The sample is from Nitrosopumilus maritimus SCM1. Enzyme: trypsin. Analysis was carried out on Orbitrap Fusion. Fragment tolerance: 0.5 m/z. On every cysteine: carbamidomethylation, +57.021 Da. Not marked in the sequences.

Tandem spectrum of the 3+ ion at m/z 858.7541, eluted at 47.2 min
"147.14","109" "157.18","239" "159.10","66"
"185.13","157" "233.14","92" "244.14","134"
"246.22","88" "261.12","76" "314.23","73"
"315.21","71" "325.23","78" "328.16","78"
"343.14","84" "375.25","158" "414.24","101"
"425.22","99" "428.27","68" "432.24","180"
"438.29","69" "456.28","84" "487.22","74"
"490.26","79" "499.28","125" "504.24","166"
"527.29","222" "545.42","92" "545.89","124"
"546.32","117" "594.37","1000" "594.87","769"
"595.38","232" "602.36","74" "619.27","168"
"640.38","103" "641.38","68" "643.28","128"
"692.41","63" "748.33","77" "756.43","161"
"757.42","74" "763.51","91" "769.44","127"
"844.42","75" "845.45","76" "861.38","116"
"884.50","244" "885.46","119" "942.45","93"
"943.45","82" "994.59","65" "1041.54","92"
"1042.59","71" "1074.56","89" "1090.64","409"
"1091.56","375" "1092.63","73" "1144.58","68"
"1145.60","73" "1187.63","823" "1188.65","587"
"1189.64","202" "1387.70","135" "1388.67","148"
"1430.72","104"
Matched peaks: 147.14 (y1 +K), 246.22 (y2 +V), 432.24 (y3 +W), 545.42 (y4 +I), 692.41 (y5 +F), 763.51 (y6 +A), 1090.64 (y9 +PDD), 545.89 (y9^2+), 1187.63 (y10 +P), 594.37 (y10^2+), 1430.72 (y12 +NE), 185.13 (b2 +AI), 314.23 (b3 +E), 428.27 (b5 +GG), 527.29 (b6 +V), 640.38 (b7 +L), 769.44 (b8 +E), 884.50 (b9 +D), 1144.58 (b11 +PY), 1387.70 (b13 +NE), 414.24 (y3-18), 861.38 (y7-17), 157.18 (a2), 499.28 (a6), 159.10 (imm(W)), 885.46 (b9 isotope), 1188.65 (y10 isotope)
Likeliest peptide: AIEGGVLEDPYNEPPDDAFIWVK
Confidence: almost certain
Modified residues: none; Chemical formula: C119H172N26O38; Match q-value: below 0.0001; Taxon: Nitrosopumilus maritimus; Precursor neutral mass: 2573.240 Da; Order not shown by the fragments: A1-I2, P10-Y11, N12-E13, P15-D17